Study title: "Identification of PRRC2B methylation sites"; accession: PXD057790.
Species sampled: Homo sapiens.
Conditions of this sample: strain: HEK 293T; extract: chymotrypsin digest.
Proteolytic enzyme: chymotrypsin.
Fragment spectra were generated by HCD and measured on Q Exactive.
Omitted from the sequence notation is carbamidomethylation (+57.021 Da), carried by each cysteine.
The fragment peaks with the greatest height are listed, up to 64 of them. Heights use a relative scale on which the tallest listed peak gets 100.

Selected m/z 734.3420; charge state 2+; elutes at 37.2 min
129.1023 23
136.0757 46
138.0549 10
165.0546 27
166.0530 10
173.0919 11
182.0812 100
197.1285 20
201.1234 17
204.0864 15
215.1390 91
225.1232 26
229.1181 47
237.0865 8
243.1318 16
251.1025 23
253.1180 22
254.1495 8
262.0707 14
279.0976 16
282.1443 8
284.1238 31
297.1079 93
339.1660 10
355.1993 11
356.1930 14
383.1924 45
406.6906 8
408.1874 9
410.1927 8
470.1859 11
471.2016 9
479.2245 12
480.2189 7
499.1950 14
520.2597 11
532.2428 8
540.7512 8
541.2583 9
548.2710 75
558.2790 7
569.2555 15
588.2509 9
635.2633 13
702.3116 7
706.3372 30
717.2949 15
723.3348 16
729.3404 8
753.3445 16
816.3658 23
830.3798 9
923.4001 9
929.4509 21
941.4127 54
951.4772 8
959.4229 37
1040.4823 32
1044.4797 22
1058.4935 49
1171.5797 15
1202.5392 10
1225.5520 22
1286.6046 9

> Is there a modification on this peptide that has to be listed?
None.

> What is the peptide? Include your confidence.
ELGGCANKEVLDY
Estimated probability: 99%

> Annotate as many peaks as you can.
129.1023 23 unassigned
136.0757 46 Imm-Y
138.0549 10 unassigned
165.0546 27 unassigned
166.0530 10 unassigned
173.0919 11 unassigned
182.0812 100 y1
197.1285 20 unassigned
201.1234 17 int. EV-CO
204.0864 15 unassigned
215.1390 91 a2
225.1232 26 b2-H2O
229.1181 47 int. EV
237.0865 8 unassigned
243.1318 16 b2
251.1025 23 unassigned
253.1180 22 unassigned
254.1495 8 unassigned
262.0707 14 unassigned
279.0976 16 y2-H2O
282.1443 8 b3-H2O
284.1238 31 unassigned
297.1079 93 y2
339.1660 10 b4-H2O
355.1993 11 unassigned
356.1930 14 unassigned
383.1924 45 unassigned
406.6906 8 b8-H2O²⁺
408.1874 9 unassigned
410.1927 8 y3
470.1859 11 unassigned
471.2016 9 unassigned
479.2245 12 unassigned
480.2189 7 b9²⁺
499.1950 14 b5-H2O
520.2597 11 unassigned
532.2428 8 unassigned
540.7512 8 unassigned
541.2583 9 unassigned
548.2710 75 unassigned
558.2790 7 unassigned
569.2555 15 unassigned
588.2509 9 b6
635.2633 13 unassigned
702.3116 7 unassigned
706.3372 30 unassigned
717.2949 15 unassigned
723.3348 16 unassigned
729.3404 8 unassigned
753.3445 16 unassigned
816.3658 23 unassigned
830.3798 9 b8
923.4001 9 unassigned
929.4509 21 unassigned
941.4127 54 b9-H2O
951.4772 8 y8
959.4229 37 b9
1040.4823 32 b10-H2O
1044.4797 22 unassigned
1058.4935 49 b10
1171.5797 15 b11
1202.5392 10 unassigned
1225.5520 22 y11
1286.6046 9 b12

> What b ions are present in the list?
b2, b6, b8, b9, b10, b11 and b12.

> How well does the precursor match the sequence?
theoretical_mz=734.3428; error=-1.2 ppm.

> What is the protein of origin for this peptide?
Signal recognition particle receptor subunit alpha (SRPRA, P08240), residues 249 to 261.

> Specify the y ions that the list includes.
y1, y2, y3, y8 and y11.